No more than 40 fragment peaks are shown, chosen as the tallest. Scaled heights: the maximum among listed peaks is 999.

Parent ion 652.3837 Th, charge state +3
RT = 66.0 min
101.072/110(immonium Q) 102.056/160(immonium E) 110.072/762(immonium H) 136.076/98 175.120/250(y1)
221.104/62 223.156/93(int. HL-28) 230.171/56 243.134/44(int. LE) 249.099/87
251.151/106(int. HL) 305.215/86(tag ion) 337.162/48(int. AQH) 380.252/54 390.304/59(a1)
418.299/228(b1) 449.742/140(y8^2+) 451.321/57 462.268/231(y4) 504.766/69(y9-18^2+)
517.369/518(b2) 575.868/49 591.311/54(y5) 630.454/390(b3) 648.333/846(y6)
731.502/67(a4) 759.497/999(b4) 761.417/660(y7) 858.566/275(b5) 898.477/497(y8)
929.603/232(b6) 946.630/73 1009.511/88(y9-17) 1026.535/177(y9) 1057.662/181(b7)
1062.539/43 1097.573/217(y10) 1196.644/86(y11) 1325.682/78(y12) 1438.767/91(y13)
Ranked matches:
- [TMTpro]-LVLEVAQHLGESTVR - very high
Mods: a TMTpro tag on the N-terminus; Monoisotopic mass: 1954.1172 Da; Error: +6.2 ppm; Explained intensity: 93%; Bonds covered: 12 of 14; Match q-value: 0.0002; Organism: Mus musculus

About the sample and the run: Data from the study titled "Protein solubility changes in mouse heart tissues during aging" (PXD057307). Sample: Mus musculus. Recorded for this sample: material: heart tissue; fraction: 31. Digestion enzyme: trypsin. Fragmentation by HCD; spectra measured on Q Exactive HF.